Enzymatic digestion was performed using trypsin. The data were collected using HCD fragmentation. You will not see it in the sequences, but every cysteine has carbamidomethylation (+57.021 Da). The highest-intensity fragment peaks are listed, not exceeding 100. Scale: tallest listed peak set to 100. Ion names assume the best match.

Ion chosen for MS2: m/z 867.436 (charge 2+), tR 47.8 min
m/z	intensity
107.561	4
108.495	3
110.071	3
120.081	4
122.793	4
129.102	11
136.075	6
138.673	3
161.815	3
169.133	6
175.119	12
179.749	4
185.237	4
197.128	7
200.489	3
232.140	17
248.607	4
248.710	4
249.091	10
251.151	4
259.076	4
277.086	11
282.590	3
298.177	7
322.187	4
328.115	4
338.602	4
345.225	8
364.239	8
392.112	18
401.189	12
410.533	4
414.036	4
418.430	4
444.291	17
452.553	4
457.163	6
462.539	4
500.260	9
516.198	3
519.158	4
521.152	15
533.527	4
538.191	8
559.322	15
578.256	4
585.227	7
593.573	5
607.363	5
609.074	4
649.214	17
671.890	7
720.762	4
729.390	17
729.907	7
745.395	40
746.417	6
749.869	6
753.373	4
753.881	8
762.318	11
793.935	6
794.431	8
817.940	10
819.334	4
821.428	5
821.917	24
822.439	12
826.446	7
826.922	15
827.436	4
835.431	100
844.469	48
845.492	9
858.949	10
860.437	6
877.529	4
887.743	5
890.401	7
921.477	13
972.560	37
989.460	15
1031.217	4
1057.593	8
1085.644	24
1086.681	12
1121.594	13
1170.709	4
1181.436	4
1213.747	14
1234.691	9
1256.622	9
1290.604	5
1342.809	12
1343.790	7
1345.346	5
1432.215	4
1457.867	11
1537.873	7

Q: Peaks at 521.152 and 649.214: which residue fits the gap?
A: They sit 128.062 apart, and that matches glutamine (Q) (residue mass 128.059).

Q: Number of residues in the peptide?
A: 14 residues.

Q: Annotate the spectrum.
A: [(175.119, "y(1) +R"), (232.140, "y(2) +G"), (345.225, "y(3) +I"), (444.291, "y(4) +V"), (559.322, "y(5) +D"), (745.395, "y(6) +W"), (844.469, "y(7) +V"), (972.560, "y(8) +K"), (1085.644, "y(9) +L"), (607.363, "y(10)(2+) +Q"), (729.390, "y(12)(2+) +DE"), (277.086, "b(2) +M(+15.99)E"), (392.112, "b(3) +D"), (521.152, "b(4) +E"), (649.214, "b(5) +Q"), (890.401, "b(7) +LK"), (989.460, "b(8) +V"), (826.446, "y(7)-H2O"), (827.436, "y(7)-NH3"), (259.076, "b(2)-H2O"), (328.115, "b(3)-CH4SO"), (249.091, "a(2)"), (835.431, "precursor-CH4SO(2+)")]

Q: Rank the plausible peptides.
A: M(+15.99)EDEQLKVWDVIGR
P(correct): 90%